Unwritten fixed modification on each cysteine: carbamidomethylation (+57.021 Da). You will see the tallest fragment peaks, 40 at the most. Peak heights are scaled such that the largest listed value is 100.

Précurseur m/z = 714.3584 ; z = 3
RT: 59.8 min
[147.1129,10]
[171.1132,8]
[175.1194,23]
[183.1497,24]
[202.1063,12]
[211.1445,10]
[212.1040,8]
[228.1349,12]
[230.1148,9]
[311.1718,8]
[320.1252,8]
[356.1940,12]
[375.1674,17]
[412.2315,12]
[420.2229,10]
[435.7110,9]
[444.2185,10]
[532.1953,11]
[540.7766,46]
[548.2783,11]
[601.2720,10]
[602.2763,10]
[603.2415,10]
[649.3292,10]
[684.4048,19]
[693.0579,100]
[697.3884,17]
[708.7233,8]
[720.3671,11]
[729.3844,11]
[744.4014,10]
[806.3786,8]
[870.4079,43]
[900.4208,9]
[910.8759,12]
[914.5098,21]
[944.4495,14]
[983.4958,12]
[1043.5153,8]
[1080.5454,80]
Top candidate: QTGFDALATGVPIGGQTDHQK (90%)
PTMs: none
Calculated monoisotopic mass: 2140.0549 Da
Mass error: -0.7 ppm
Share of listed intensity explained: 42%
Backbone bonds with an ion: 6 of 20
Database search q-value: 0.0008
Species: Ectocarpus siliculosus
Annotated peaks: y1 (147.1129), b2-18 (212.1040), int(IGG) (228.1349), b2 (230.1148), int(GFD) (320.1252), int(IGGQ) (356.1940), y3 (412.2315), y8(2+) (435.7110), y10(2+) (540.7766), b6-17 (603.2415), y8 (870.4079), b10-18 (944.4495), y9 (983.4958), b11-18 (1043.5153), y10 (1080.5454)

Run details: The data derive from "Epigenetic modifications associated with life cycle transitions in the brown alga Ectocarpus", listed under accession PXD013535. The specimen is from Ectocarpus siliculosus. Sample details: strain: Ec32; material: histones from isolated nuclei; extract: acid-extracted histones, SDS-PAGE gel band, protease digest. The protein sample was treated with trypsin for digestion. The spectra come from Q Exactive HF-X, and fragmentation was by HCD.